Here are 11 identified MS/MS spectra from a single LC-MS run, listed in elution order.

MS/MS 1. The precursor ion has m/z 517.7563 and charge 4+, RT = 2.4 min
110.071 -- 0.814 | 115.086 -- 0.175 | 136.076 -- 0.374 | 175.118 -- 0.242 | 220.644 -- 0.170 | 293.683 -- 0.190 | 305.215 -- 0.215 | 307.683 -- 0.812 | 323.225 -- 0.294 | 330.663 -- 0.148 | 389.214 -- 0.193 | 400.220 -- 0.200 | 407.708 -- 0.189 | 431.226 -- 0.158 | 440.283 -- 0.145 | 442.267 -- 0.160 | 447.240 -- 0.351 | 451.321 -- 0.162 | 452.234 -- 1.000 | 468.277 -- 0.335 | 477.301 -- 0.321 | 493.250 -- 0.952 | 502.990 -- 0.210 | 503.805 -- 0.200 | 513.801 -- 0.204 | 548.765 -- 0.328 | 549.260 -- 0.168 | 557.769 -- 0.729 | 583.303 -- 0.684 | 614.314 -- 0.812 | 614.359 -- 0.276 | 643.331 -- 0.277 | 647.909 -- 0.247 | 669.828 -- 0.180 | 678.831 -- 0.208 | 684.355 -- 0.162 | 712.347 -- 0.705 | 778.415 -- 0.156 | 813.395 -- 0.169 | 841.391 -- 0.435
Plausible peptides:
#1 [TMTpro]-YDEELEGERPHSFR | near certain, 99%
Formula: C84[13C]7H135N23[15N]2O30 | Intensity explained: 59% | Cleavages seen: 9 of 13 | From protein: U4/U6.U5 tri-snRNP-associated protein 1 (SART1, O43290) | Observed mass: 2066.996 Da | Residues the ladder does not order: G7-E8, P10-F13
Labelled peaks:
m/z 493.25: y8^2
m/z 110.07: immonium H
m/z 614.31: y10^2
m/z 557.77: y9^2
m/z 712.35: b3
m/z 583.30: b2
m/z 841.39: b4
m/z 136.08: immonium Y
m/z 468.28: b1
m/z 548.77: y9-18^2
m/z 643.33: y5
m/z 175.12: y1
m/z 305.22: tag ion
m/z 678.83: y11^2
m/z 400.22: y6^2
m/z 669.83: y11-18^2
m/z 813.40: a4
m/z 549.26: y9-17^2
m/z 684.36: a3
m/z 440.28: a1

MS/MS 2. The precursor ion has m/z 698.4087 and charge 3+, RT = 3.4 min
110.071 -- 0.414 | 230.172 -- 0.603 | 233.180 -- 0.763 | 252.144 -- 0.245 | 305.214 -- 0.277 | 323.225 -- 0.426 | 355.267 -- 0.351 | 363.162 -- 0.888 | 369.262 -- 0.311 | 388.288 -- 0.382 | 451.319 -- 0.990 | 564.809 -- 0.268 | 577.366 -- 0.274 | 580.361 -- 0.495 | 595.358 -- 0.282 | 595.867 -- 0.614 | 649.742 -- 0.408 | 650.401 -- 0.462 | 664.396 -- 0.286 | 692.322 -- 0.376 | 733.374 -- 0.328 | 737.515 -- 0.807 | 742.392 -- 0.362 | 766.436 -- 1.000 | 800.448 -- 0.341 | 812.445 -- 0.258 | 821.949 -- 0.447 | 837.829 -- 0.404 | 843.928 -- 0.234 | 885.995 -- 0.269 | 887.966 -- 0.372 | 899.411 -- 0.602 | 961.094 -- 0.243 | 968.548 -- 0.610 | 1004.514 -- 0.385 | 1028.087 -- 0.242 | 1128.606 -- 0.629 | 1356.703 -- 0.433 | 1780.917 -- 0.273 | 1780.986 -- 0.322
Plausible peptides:
#1 [TMTpro]-K[TMTpro]PMGPAHWEK[TMTpro] | near certain, 99%
Formula: C78[13C]21H156N18[15N]6O22S | Intensity explained: 39% | Cleavages seen: 6 of 9 | From protein: Protein FAM98A (FAM98A, Q8NCA5) | Observed mass: 2092.204 Da | Residues the ladder does not order: P2-M3, G4-A6
Labelled peaks:
m/z 766.44: y3
m/z 451.32: y1
m/z 737.52: b1
m/z 1128.61: y7
m/z 595.87: b6^2
m/z 580.36: y2
m/z 821.95: b9^2
m/z 1356.70: y9
m/z 110.07: immonium H
m/z 369.26: b1^2
m/z 664.40: b7^2
m/z 305.21: tag ion
m/z 564.81: y7^2

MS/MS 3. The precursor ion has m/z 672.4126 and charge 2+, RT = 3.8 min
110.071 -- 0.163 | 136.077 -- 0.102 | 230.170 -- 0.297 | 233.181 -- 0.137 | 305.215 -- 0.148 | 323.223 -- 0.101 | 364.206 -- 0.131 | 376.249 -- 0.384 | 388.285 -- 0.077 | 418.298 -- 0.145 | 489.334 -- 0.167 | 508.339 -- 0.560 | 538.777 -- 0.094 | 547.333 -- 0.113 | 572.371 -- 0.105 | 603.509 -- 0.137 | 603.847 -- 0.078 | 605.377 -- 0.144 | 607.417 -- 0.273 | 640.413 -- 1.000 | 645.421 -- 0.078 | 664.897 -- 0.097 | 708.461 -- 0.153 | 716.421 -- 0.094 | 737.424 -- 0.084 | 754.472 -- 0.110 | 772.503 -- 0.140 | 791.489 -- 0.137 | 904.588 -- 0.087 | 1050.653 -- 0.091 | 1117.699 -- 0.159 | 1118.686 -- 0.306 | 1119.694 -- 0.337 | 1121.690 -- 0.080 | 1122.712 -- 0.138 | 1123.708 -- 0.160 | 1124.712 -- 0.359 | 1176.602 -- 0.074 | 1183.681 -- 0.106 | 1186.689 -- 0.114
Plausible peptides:
#1 [TMTpro]-ALM[Oxidation]TVGK[TMTpro] | near certain, 99%
Formula: C47[13C]14H108N10[15N]4O16S | Intensity explained: 41% | Cleavages seen: 5 of 6 | From protein: Asparagine--tRNA ligase, cytoplasmic (NARS1, O43776) | Observed mass: 1342.811 Da | Residues the ladder does not order: G6-K7
Labelled peaks:
m/z 640.41: precursor-64^2
m/z 508.34: y2
m/z 376.25: b1
m/z 607.42: y3
m/z 489.33: b2
m/z 708.46: y4
m/z 305.22: tag ion
m/z 791.49: y5-64
m/z 572.37: b3-64
m/z 737.42: b4

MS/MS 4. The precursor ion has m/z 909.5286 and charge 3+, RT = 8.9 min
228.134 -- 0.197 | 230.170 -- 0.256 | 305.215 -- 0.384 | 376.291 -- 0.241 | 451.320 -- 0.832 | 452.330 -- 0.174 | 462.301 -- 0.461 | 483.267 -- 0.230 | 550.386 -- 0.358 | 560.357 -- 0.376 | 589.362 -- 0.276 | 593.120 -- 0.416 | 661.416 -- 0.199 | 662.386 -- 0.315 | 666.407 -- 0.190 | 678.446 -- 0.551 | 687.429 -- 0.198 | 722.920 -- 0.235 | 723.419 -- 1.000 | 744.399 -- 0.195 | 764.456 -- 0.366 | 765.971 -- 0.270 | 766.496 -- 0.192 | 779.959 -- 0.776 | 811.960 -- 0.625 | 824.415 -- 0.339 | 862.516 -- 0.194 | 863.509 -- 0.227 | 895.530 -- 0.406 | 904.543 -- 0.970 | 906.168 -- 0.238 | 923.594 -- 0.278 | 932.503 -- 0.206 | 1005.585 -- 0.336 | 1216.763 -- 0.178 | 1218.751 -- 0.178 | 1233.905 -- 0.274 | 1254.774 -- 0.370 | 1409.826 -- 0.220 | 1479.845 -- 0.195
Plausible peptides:
#1 [TMTpro]-WK[TMTpro]PVGM[Oxidation]ADLVTPEQVK[TMTpro] | near certain, 99%
Formula: C106[13C]21H207N23[15N]6O33S | Intensity explained: 41% | Cleavages seen: 9 of 15 | From protein: Auxilin (DNAJC6, O75061) | Observed mass: 2725.564 Da | Residues the ladder does not order: W1-K2, P3-V4, G5-M6, A7-L9, P12-E13
Labelled peaks:
m/z 904.54: y5
m/z 451.32: y1
m/z 811.96: b9^2
m/z 678.45: y3
m/z 462.30: b2^2
m/z 305.22: tag ion
m/z 560.36: b4^2
m/z 550.39: y2
m/z 1005.59: y6
m/z 662.39: b6^2
m/z 923.59: b2
m/z 661.42: y3-17

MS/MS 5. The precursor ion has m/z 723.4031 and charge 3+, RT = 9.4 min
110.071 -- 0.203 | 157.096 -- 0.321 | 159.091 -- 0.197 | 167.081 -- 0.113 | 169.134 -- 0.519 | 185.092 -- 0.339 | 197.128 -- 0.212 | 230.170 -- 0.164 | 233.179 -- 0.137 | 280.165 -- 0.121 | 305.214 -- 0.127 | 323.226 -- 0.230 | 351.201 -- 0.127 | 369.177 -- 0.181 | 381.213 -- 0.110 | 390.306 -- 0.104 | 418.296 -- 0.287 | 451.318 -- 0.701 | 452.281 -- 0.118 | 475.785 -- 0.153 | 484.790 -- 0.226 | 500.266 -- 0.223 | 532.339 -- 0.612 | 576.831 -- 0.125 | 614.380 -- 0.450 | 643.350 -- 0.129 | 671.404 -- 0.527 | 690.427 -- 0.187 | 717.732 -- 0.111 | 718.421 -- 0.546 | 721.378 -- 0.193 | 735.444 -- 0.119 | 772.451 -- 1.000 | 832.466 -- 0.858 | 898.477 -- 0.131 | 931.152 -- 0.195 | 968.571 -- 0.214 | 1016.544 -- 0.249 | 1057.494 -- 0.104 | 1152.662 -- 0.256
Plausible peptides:
#1 [TMTpro]-LNWNPSPSPVTGYK[TMTpro] | near certain, 99%
Formula: C88[13C]14H156N20[15N]4O27 | Intensity explained: 80% | Cleavages seen: 10 of 13 | From protein: Collagen alpha-1(XII) chain (COL12A1, Q99715) | Observed mass: 2167.187 Da | Residues the ladder does not order: P5-S6, P7-S8, P9-V10
Labelled peaks:
m/z 772.45: y4
m/z 832.47: b4
m/z 451.32: y1
m/z 532.34: b2
m/z 718.42: b3
m/z 671.40: y3
m/z 169.13: int. PV-28
m/z 614.38: y2
m/z 185.09: int. PS
m/z 157.10: int. PS-28
m/z 418.30: b1
m/z 1152.66: y8
m/z 1016.54: b6
m/z 484.79: y6^2
m/z 968.57: y6
m/z 197.13: int. PV
m/z 159.09: immonium W
m/z 690.43: a3
m/z 369.18: int. PSPS
m/z 475.79: y6-18^2
m/z 305.21: tag ion
m/z 576.83: y8^2
m/z 167.08: int. PS-18
m/z 717.73: precursor-17^3
m/z 381.21: int. PSPV
m/z 390.31: a1

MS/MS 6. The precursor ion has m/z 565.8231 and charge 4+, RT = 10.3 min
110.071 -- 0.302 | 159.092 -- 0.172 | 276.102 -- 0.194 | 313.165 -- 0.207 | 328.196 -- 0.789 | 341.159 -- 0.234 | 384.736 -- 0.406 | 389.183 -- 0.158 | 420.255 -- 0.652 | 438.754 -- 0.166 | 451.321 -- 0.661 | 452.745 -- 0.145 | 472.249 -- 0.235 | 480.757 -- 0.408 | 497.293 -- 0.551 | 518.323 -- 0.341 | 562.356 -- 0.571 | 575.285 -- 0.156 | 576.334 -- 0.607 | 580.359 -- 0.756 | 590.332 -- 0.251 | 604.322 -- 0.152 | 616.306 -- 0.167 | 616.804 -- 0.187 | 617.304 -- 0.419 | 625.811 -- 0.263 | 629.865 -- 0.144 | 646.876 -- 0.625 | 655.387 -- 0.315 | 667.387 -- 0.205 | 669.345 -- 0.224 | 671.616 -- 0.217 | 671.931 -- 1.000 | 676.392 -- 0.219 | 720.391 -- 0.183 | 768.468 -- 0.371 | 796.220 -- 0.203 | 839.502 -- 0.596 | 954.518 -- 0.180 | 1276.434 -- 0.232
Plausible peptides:
#1 [TMTpro]-NVHLAPGWLM[Oxidation]QLEK[TMTpro] | near certain, 99%
Formula: C91[13C]14H168N22[15N]4O26S | Intensity explained: 59% | Cleavages seen: 10 of 13 | From protein: Cytoplasmic dynein 1 heavy chain 1 (DYNC1H1, Q14204) | Observed mass: 2259.263 Da | Residues the ladder does not order: N1-V2, P6-G7, Q11-L12
Labelled peaks:
m/z 328.20: b3^2
m/z 580.36: y2
m/z 451.32: y1
m/z 420.26: b5^2
m/z 646.88: b9^2
m/z 839.50: b5
m/z 562.36: y2-18
m/z 497.29: b7^2
m/z 384.74: b4^2
m/z 768.47: b4
m/z 518.32: b2
m/z 655.39: b3
m/z 110.07: immonium H
m/z 590.33: b8^2
m/z 341.16: int. PGW
m/z 276.10: int. M[Oxidation]Q
m/z 720.39: b10^2
m/z 159.09: immonium W
m/z 389.18: int. LM[Oxidation]Q

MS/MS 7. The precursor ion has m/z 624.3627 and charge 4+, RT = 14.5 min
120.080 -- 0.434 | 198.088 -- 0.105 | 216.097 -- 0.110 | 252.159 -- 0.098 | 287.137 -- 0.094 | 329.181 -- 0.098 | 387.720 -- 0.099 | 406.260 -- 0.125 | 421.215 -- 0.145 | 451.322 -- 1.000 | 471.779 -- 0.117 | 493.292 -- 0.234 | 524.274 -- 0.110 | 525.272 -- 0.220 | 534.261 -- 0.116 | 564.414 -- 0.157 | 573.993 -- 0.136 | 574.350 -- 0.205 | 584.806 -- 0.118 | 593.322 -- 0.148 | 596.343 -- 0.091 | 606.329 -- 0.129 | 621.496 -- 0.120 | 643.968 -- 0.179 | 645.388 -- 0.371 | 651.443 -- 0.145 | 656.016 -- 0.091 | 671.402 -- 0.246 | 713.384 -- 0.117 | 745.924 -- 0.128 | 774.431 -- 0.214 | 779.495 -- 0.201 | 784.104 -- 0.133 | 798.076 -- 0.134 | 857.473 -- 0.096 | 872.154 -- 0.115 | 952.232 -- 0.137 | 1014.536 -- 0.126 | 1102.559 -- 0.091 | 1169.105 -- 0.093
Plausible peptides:
#1 [TMTpro]-TPAAETLSQLGQTLQSLK[TMTpro] | very likely, 90%
Formula: C97[13C]14H190N24[15N]4O35 | Intensity explained: 40% | Cleavages seen: 8 of 17 | From protein: Neuronal pentraxin-1 (NPTX1, Q15818) | Observed mass: 2493.422 Da | Residues the ladder does not order: P2-A3, T6-L14
Labelled peaks:
m/z 451.32: y1
m/z 645.39: b4
m/z 774.43: b5
m/z 574.35: b3
m/z 779.50: y4
m/z 564.41: y2
m/z 651.44: y3
m/z 406.26: b1
m/z 329.18: int. LSQ
m/z 857.47: b6-18
m/z 287.14: int. GQT

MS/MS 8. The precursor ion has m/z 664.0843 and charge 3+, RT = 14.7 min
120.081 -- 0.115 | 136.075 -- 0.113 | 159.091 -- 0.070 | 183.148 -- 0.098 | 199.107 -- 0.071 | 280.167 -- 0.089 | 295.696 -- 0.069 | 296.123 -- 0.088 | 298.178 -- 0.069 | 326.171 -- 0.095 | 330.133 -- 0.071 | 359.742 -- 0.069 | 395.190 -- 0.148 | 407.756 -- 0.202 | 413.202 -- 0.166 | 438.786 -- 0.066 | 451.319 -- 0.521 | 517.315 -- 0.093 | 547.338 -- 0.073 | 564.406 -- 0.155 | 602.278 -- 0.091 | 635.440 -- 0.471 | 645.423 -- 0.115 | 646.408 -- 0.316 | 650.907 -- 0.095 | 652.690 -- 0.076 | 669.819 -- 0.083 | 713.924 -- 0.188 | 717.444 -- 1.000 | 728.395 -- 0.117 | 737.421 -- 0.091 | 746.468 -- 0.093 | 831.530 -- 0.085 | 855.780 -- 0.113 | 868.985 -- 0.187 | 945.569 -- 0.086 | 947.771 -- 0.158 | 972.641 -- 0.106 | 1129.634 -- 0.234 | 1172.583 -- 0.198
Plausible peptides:
#1 [TMTpro]-LEVAPISDIIAIK[TMTpro] | near certain, 99%
Formula: C80[13C]14H162N16[15N]4O25 | Intensity explained: 46% | Cleavages seen: 7 of 12 | From protein: Electron transfer flavoprotein subunit alpha, mitochondrial (ETFA, P13804) | Observed mass: 1989.231 Da | Residues the ladder does not order: L1-E2, P5-D8
Labelled peaks:
m/z 717.44: b4
m/z 451.32: y1
m/z 635.44: y3
m/z 646.41: b3
m/z 1129.63: b8
m/z 413.20: int. PISD
m/z 564.41: y2
m/z 547.34: b2

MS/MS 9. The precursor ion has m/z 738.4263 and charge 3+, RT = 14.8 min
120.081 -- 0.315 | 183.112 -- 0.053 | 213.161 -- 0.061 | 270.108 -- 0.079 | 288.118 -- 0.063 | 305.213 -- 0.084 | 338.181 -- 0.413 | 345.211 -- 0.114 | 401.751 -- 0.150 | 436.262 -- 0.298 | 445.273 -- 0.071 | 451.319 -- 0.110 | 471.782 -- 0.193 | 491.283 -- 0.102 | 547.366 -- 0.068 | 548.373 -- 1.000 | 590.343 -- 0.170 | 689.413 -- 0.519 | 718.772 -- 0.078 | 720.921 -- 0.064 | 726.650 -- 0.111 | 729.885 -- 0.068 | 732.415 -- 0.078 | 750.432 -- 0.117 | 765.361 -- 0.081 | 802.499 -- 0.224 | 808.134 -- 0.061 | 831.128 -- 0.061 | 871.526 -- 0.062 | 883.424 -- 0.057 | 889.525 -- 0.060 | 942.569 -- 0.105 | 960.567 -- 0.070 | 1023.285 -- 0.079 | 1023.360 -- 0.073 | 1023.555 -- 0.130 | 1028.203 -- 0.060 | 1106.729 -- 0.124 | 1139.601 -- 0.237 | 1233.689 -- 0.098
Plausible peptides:
#1 [TMTpro]-ADVVISAFGSVLSDPK[TMTpro] | near certain, 99%
Formula: C88[13C]14H167N19[15N]4O30 | Intensity explained: 53% | Cleavages seen: 9 of 15 | From protein: Dihydropyrimidine dehydrogenase [NADP(+)] (DPYD, Q12882) | Observed mass: 2212.257 Da | Residues the ladder does not order: A1-D2, F8-L12, S13-D14
Labelled peaks:
m/z 548.37: y2
m/z 689.41: b4
m/z 120.08: immonium F
m/z 802.50: b5
m/z 590.34: b3
m/z 750.43: y4
m/z 451.32: y1
m/z 942.57: b7-18
m/z 491.28: b2
m/z 1233.69: b10-18
m/z 305.21: tag ion
m/z 732.42: precursor-18^3
m/z 960.57: b7
m/z 871.53: b6-18
m/z 213.16: int. VI
m/z 889.53: b6

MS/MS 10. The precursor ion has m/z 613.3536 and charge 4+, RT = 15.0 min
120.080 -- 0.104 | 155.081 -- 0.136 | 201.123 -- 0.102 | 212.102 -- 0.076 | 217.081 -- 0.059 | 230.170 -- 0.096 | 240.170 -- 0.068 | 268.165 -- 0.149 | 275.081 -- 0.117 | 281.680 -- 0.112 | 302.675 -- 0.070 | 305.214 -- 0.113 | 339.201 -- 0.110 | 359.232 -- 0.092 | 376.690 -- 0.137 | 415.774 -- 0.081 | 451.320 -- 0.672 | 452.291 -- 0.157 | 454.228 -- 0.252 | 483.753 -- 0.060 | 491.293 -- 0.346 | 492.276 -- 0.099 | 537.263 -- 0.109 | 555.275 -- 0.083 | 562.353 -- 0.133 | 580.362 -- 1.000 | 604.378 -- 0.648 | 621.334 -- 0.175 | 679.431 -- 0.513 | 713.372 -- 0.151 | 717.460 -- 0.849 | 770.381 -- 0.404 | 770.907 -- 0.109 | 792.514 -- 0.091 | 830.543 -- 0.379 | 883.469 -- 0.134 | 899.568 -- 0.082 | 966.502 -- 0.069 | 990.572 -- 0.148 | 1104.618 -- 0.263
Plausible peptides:
#1 [TMTpro]-WLLLC[Carbamidomethyl]NPGLADTIVEK[TMTpro] | near certain, 99%
Formula: C100[13C]14H186N22[15N]4O30S | Intensity explained: 73% | Cleavages seen: 10 of 15 | From protein: Glycogen phosphorylase, brain form (PYGB, P11216) | Observed mass: 2449.385 Da | Residues the ladder does not order: P7-T12
Labelled peaks:
m/z 580.36: y2
m/z 717.46: b3
m/z 451.32: y1
m/z 604.38: b2
m/z 679.43: y3
m/z 830.54: b4
m/z 491.29: b1
m/z 1104.62: b6
m/z 454.23: int. PGLAD
m/z 268.17: int. PGL
m/z 990.57: b5
m/z 155.08: int. PG
m/z 562.35: y2-18
m/z 275.08: int. C[Carbamidomethyl]N
m/z 305.21: tag ion
m/z 281.68: y2-18^2
m/z 339.20: int. PGLA
m/z 792.51: y4
m/z 555.28: int. PGLADT
m/z 212.10: int. NP
m/z 217.08: int. DT

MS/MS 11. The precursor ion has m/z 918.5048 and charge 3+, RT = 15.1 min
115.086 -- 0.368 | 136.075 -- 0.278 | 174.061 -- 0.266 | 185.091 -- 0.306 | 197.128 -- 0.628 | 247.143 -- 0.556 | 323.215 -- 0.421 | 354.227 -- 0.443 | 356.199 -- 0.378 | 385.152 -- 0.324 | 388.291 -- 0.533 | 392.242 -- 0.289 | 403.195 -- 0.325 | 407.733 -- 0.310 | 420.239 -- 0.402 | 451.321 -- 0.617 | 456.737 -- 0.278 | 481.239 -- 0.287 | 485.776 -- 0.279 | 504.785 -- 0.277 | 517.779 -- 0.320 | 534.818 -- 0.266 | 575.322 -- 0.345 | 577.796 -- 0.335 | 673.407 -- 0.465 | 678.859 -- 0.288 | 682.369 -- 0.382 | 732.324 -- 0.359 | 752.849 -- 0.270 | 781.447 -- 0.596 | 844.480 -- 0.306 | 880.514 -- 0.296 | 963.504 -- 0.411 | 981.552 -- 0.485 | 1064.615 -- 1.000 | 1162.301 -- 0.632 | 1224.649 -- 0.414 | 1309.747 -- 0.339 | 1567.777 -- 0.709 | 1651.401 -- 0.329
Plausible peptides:
#1 [TMTpro]-DVYVVTDQIPVFVTM[Oxidation]FQK[TMTpro] | very likely, 90%
Formula: C116[13C]14H203N23[15N]4O35S | Intensity explained: 23% | Cleavages seen: 7 of 17 | From protein: Transmembrane glycoprotein NMB (GPNMB, Q14956) | Observed mass: 2752.493 Da | Residues the ladder does not order: V2-Y3, D7-Q8, I9-Q17
Labelled peaks:
m/z 451.32: y1
m/z 781.45: b4
m/z 981.55: b6
m/z 1224.65: b8
m/z 420.24: b1
m/z 682.37: b3
m/z 880.51: b5
m/z 392.24: a1
m/z 136.08: immonium Y

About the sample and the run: Material from Homo sapiens was analysed. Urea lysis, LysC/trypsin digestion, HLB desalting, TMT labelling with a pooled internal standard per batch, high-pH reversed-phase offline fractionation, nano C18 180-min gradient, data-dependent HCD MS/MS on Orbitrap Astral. Recorded for this sample: run type: fraction series; material: spinal cord tissue; extract: high-pH reversed-phase peptide fraction; fraction: 28. Protease used: trypsin. Mass spectrometer: Orbitrap Astral. Fragmentation method: HCD.